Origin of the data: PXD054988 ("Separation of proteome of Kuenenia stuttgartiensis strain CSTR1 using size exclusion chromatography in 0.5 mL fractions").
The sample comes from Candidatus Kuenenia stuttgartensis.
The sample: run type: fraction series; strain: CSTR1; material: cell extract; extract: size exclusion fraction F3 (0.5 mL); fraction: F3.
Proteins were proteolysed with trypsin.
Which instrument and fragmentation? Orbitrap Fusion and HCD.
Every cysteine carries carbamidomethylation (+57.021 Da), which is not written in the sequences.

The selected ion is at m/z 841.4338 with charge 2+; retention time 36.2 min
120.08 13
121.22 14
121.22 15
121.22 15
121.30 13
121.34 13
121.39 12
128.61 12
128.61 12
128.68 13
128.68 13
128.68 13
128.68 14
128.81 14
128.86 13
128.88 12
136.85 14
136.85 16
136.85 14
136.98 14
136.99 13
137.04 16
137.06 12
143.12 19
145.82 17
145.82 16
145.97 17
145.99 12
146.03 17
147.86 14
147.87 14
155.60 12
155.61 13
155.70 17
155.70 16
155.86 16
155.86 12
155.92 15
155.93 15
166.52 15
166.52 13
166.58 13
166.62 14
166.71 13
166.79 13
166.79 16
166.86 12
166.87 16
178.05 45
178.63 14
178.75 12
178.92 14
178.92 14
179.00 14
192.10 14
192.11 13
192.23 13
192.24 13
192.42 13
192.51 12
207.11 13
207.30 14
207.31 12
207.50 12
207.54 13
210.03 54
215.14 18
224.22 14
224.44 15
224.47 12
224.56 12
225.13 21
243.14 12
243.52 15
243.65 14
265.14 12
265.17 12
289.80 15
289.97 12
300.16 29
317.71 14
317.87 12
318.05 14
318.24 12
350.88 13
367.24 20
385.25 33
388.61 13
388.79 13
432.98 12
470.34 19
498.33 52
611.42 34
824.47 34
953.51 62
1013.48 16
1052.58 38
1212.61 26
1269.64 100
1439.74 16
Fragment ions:
120.08  F immonium
215.14  a2
225.13  b2-H2O
243.14  b2
300.16  b3
824.47  y6
953.51  y7
1052.58  y8
1212.61  y9
1269.64  y10
1439.74  y12
Candidates, best first:
1. ELGIGCVEFFELIR - 99%
Elemental formula: C77H120N18O22S
Calculated mass: 1680.8545 Da
Error: -0.9 ppm
Share of listed intensity explained: 21%
Backbone bonds with an ion: 7 of 13
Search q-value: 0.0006
Observed mass: 1680.853 Da
Residues whose order the peaks leave open: E1-L2, F9-R14